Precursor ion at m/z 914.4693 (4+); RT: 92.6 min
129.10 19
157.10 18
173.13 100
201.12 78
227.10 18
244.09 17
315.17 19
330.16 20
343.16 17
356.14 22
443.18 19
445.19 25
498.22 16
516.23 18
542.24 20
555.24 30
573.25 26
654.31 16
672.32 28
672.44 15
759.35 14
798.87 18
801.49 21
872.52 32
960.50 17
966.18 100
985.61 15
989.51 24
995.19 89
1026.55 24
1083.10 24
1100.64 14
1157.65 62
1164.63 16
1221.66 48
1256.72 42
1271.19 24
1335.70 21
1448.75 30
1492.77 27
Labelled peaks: {"y6": 672.44, "y7 +E": 801.49, "y8 +A": 872.52, "y9 +L": 985.61, "y10 +D": 1100.64, "y11 +G": 1157.65, "y12 +V": 1256.72, "y20²⁺": 1026.55, "y21²⁺ +I": 1083.10, "y22²⁺ +Y": 1164.63, "y23²⁺ +N": 1221.66, "y24²⁺ +V": 1271.19, "y25²⁺ +E": 1335.70, "y27²⁺ +PE": 1448.75, "y27³⁺": 966.18, "y28³⁺ +S": 995.19, "b2 +SL": 201.12, "b3 +E": 330.16, "b4 +D": 445.19, "b5 +A": 516.23, "b6 +G": 573.25, "b7 +V": 672.32, "b8 +S": 759.35, "y1-H2O": 129.10, "b5-H2O": 498.22, "b6-H2O": 555.24, "b7-H2O": 654.31, "a2": 173.13, "internal GV": 157.10, "internal PE": 227.10, "internal DAG": 244.09, "internal AGVS": 315.17, "internal EVN": 343.16, "internal PEE": 356.14, "internal SPEE": 443.18}
Plausible peptides: {"SLEDAGVSPEEVNYINAHATSTIVGDLAEVNALKK": "99%"}
Modified residues: none
Formula: C158H256N42O57
Error: +1.5 ppm
Bond coverage: 20 of 34
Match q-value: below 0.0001
Taxon: Marchantia polymorpha
Order taken from the database: S1-L2, P9-E10, N16-I23, V30-K35

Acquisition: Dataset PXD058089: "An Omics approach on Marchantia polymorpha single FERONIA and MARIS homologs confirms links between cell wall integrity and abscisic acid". Species of origin: Marchantia polymorpha. Sample details: run type: fraction series; material: thallus with rhizoids; pooled conditions: Tak-1, Tak-2, Mpfer-1, Mpmri-1; extract: strong cation exchange fractionation; fraction: SCX fraction 8. Digestion protease: trypsin. MS2 spectra: HCD, acquired on Q Exactive Plus.